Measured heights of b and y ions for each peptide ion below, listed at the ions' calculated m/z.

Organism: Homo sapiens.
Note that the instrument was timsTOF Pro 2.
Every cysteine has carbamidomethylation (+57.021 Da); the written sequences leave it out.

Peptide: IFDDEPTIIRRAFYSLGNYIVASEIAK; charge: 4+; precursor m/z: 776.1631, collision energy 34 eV
pico 218.150 intens. 721 = y2
pico 460.277 intens. 586 = y4
pico 497.284 intens. 270 = y9^2+
pico 547.309 intens. 774 = y5
pico 618.346 intens. 946 = y6
pico 717.414 intens. 781 = y7
pico 830.498 intens. 804 = y8
pico 993.562 intens. 999 = y9
pico 998.020 intens. 856 = b17^2+
pico 1055.042 intens. 466 = b18^2+
pico 1107.604 intens. 871 = y10
pico 1136.573 intens. 368 = b19^2+
pico 1193.115 intens. 751 = b20^2+

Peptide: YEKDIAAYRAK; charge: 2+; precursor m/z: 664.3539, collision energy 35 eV
pico 293.113 intens. 431 = b2
pico 421.208 intens. 206 = b3
pico 536.235 intens. 240 = b4
pico 537.314 intens. 339 = y4
pico 608.352 intens. 313 = y5
pico 649.319 intens. 269 = b5
pico 679.389 intens. 999 = y6
pico 720.356 intens. 254 = b6
pico 792.473 intens. 273 = y7
pico 907.500 intens. 516 = y8
pico 1035.595 intens. 277 = y9

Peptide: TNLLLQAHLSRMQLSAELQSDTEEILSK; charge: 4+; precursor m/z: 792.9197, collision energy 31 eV
pico 234.145 intens. 785 = y2
pico 329.182 intens. 818 = b3
pico 347.229 intens. 610 = y3
pico 410.227 intens. 661 = y7^2+
pico 511.256 intens. 681 = y9^2+
pico 555.350 intens. 500 = b5
pico 575.285 intens. 733 = y10^2+
pico 589.356 intens. 285 = y5
pico 631.827 intens. 454 = y11^2+
pico 718.398 intens. 934 = y6
pico 753.914 intens. 58 = b13^2+
pico 819.446 intens. 603 = y7
pico 853.972 intens. 493 = b15^2+
pico 934.473 intens. 519 = y8
pico 954.012 intens. 902 = b17^2+
pico 1004.589 intens. 571 = b9
pico 1010.554 intens. 999 = b18^2+
pico 1021.505 intens. 525 = y9
pico 1074.583 intens. 539 = b19^2+
pico 1149.563 intens. 571 = y10

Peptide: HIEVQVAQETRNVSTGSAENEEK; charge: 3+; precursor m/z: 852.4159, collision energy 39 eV
pico 251.150 intens. 895 = b2
pico 380.193 intens. 999 = b3
pico 405.198 intens. 160 = y3
pico 479.261 intens. 895 = b4
pico 519.241 intens. 971 = y4
pico 607.320 intens. 472 = b5
pico 646.341 intens. 638 = b11^2+
pico 648.284 intens. 534 = y5
pico 703.363 intens. 958 = b12^2+
pico 710.837 intens. 721 = y13^2+
pico 761.361 intens. 375 = y14^2+
pico 777.425 intens. 624 = b7
pico 796.413 intens. 486 = b14^2+
pico 806.353 intens. 62 = y7
pico 846.937 intens. 590 = b15^2+
pico 918.964 intens. 541 = b17^2+
pico 925.430 intens. 520 = y17^2+
pico 974.964 intens. 562 = y18^2+
pico 1019.003 intens. 777 = b19^2+
pico 1034.526 intens. 361 = b9
pico 1038.993 intens. 583 = y19^2+
pico 1088.527 intens. 791 = y20^2+
pico 1140.546 intens. 479 = b21^2+
pico 1150.522 intens. 62 = y11
pico 1153.049 intens. 673 = y21^2+
pico 1209.591 intens. 631 = y22^2+

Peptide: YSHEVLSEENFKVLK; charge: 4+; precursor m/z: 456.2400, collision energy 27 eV
pico 388.162 intens. 637 = b3
pico 487.360 intens. 810 = y4
pico 517.204 intens. 401 = b4
pico 547.298 intens. 999 = y9^2+
pico 616.273 intens. 959 = b5
pico 717.896 intens. 959 = y12^2+
pico 748.472 intens. 692 = y6
pico 816.389 intens. 519 = b7
pico 877.514 intens. 771 = y7
pico 1335.585 intens. 527 = b11

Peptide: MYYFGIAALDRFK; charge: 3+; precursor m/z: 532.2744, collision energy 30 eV
pico 295.111 intens. 599 = b2
pico 410.737 intens. 900 = y7^2+
pico 458.174 intens. 301 = b3
pico 467.279 intens. 716 = y8^2+
pico 495.790 intens. 999 = y9^2+
pico 565.309 intens. 270 = y4
pico 569.324 intens. 526 = y10^2+
pico 650.856 intens. 635 = y11^2+
pico 662.264 intens. 301 = b5
pico 678.393 intens. 297 = y5
pico 732.388 intens. 909 = y12^2+
pico 749.430 intens. 576 = y6
pico 820.468 intens. 490 = y7
pico 846.385 intens. 257 = b7
pico 933.552 intens. 257 = y8
pico 990.573 intens. 599 = y9
pico 1137.641 intens. 558 = y10

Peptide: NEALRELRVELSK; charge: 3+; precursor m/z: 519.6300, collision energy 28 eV
pico 288.174 intens. 503 = y5^2+
pico 315.130 intens. 293 = b3
pico 357.182 intens. 454 = b6^2+
pico 422.766 intens. 308 = y7^2+
pico 428.214 intens. 541 = b4
pico 605.831 intens. 432 = b10^2+
pico 657.399 intens. 349 = y11^2+
pico 662.373 intens. 173 = b11^2+
pico 705.889 intens. 999 = b12^2+
pico 713.358 intens. 413 = b6
pico 721.920 intens. 124 = y12^2+

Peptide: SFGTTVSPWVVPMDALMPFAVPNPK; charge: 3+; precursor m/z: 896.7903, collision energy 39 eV
pico 393.177 intens. 298 = b4
pico 435.248 intens. 685 = y8^2+
pico 455.261 intens. 586 = y4
pico 494.225 intens. 214 = b5
pico 500.768 intens. 654 = y9^2+
pico 554.330 intens. 340 = y5
pico 593.293 intens. 759 = b6
pico 625.367 intens. 476 = y6
pico 680.325 intens. 366 = b7
pico 764.389 intens. 717 = y14^2+
pico 772.435 intens. 350 = y7
pico 813.923 intens. 371 = y15^2+
pico 863.457 intens. 738 = y16^2+
pico 869.488 intens. 999 = y8
pico 956.497 intens. 356 = y17^2+
pico 1000.528 intens. 382 = y9
pico 1005.023 intens. 382 = y18^2+
pico 1048.539 intens. 434 = y19^2+
pico 1062.526 intens. 580 = b10
pico 1113.613 intens. 586 = y10
pico 1161.594 intens. 424 = b11
pico 1184.650 intens. 214 = y11
pico 1430.717 intens. 392 = y13
pico 1527.770 intens. 183 = y14

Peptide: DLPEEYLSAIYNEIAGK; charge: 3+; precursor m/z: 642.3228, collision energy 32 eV
pico 584.256 intens. 999 = b5
pico 631.341 intens. 488 = y6
pico 747.320 intens. 338 = b6
pico 794.404 intens. 338 = y7
pico 848.925 intens. 586 = y15^2+
pico 860.404 intens. 819 = b7
pico 907.488 intens. 886 = y8
pico 978.525 intens. 353 = y9
pico 1018.473 intens. 240 = b9
pico 1065.557 intens. 556 = y10

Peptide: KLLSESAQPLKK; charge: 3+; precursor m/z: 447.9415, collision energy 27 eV
pico 242.186 intens. 761 = b2
pico 355.270 intens. 566 = b3
pico 442.302 intens. 426 = b4
pico 485.345 intens. 999 = y4
pico 494.277 intens. 676 = y9^2+
pico 550.819 intens. 779 = y10^2+
pico 571.345 intens. 402 = b5
pico 607.361 intens. 713 = y11^2+
pico 613.403 intens. 225 = y5
pico 658.377 intens. 871 = b6
pico 684.440 intens. 250 = y6
pico 729.414 intens. 347 = b7
pico 771.472 intens. 420 = y7
pico 900.515 intens. 353 = y8
pico 987.547 intens. 652 = y9
pico 1100.631 intens. 554 = y10

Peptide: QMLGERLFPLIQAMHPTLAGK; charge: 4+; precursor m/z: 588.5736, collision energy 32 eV
pico 489.303 intens. 415 = y5
pico 583.821 intens. 917 = y11^2+
pico 586.356 intens. 988 = y6
pico 640.363 intens. 999 = y12^2+
pico 688.890 intens. 720 = y13^2+
pico 723.415 intens. 622 = y7
pico 854.455 intens. 546 = y8
pico 925.492 intens. 628 = y9
pico 975.508 intens. 480 = b8
pico 1046.590 intens. 677 = y19^2+
pico 1053.551 intens. 262 = y10
pico 1166.635 intens. 420 = y11
pico 1185.645 intens. 519 = b10

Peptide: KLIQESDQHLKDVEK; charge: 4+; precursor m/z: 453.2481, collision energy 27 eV
pico 276.155 intens. 999 = y2
pico 355.270 intens. 391 = b3
pico 407.719 intens. 250 = b7^2+
pico 483.329 intens. 561 = b4
pico 490.251 intens. 476 = y4
pico 540.278 intens. 481 = b9^2+
pico 556.291 intens. 688 = y9^2+
pico 599.807 intens. 405 = y10^2+
pico 612.372 intens. 467 = b5
pico 618.346 intens. 659 = y5
pico 664.328 intens. 528 = y11^2+
pico 731.430 intens. 471 = y6
pico 832.436 intens. 410 = b14^2+
pico 868.489 intens. 424 = y7
pico 996.547 intens. 330 = y8
pico 1079.548 intens. 226 = b9

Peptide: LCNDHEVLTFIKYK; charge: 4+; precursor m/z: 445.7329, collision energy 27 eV
pico 310.176 intens. 559 = y2
pico 400.239 intens. 346 = y6^2+
pico 438.271 intens. 779 = y3
pico 456.781 intens. 646 = y7^2+
pico 541.750 intens. 633 = b9^2+
pico 551.355 intens. 633 = y4
pico 640.251 intens. 460 = b5
pico 698.424 intens. 400 = y5
pico 799.471 intens. 473 = y6
pico 1082.494 intens. 999 = b9